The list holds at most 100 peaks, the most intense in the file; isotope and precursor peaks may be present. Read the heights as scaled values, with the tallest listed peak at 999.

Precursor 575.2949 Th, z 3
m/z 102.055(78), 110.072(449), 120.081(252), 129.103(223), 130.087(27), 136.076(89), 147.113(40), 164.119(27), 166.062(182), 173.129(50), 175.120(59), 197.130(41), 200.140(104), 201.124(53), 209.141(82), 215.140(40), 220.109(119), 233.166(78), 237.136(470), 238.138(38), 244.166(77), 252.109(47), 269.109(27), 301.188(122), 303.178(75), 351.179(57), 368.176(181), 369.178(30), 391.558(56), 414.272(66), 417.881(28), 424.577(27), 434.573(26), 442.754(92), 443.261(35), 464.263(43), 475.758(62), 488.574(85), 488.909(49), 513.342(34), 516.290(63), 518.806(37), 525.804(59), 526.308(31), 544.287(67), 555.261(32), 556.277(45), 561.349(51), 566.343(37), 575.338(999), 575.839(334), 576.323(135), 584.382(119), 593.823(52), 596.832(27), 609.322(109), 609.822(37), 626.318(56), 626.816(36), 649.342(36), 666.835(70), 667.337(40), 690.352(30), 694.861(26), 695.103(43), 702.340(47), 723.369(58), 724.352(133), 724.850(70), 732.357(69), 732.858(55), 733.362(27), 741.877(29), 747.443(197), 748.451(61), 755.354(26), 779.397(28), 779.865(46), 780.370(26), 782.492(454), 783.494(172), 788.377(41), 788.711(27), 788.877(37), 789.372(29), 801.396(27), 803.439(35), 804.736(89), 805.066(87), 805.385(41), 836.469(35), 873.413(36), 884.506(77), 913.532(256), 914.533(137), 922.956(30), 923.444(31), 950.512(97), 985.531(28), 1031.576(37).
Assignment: LFPDHEALVFHDQR [98%]
Modifications: none
Chemical formula: C79H114N22O22
Monoisotopic mass: 1722.8478 Da
Share of listed intensity explained: 17%
Backbone bonds with an ion: 8 of 13
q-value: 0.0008
Measured neutral mass: 1722.863 Da
Order taken from the database: L1-F2, P3-D4, H5-E6, A7-L8, H11-D12
Fragment assignments: imm H at 110.072; imm F at 120.081; y12^3+ at 488.574; a2 at 233.166; imm E at 102.055; y2 at 303.178; y12^2+ at 732.357; y1 at 175.120; y10^2+ at 626.318; y12^2+ isotope at 732.858; y12^3+ isotope at 488.909; y5 at 702.340; y10^2+ isotope at 626.816; y4 at 555.261; b8 at 923.444; y8 at 985.531; y12^2+ 2nd isotope at 733.362; y6 at 801.396
Apparently also in the isolation window: VHNLPERPKDIEDDGEFHYAVLGPK/5 at m/z 575.90, with y1 at 147.113; b2 at 237.136; y2 at 244.166; y3 at 301.188; b3 at 351.179; y4 at 414.272; b4 at 464.263; y5 at 513.342; y6 at 584.382; y7 at 747.443; y8 at 884.506; y9 at 1031.576

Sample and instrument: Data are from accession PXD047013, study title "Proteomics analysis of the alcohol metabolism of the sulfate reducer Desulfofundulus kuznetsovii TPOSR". This sample is of Desulfofundulus sp. TPOSR origin. The sample: strain: TPOSR (DSM 110707); genome: GCF_011393055.1; material: cells; treatment: lactate (20 mM) as electron donor; time: mid-exponential phase. Digested with trypsin. MS/MS on Orbitrap Exploris 480, fragmentation by HCD.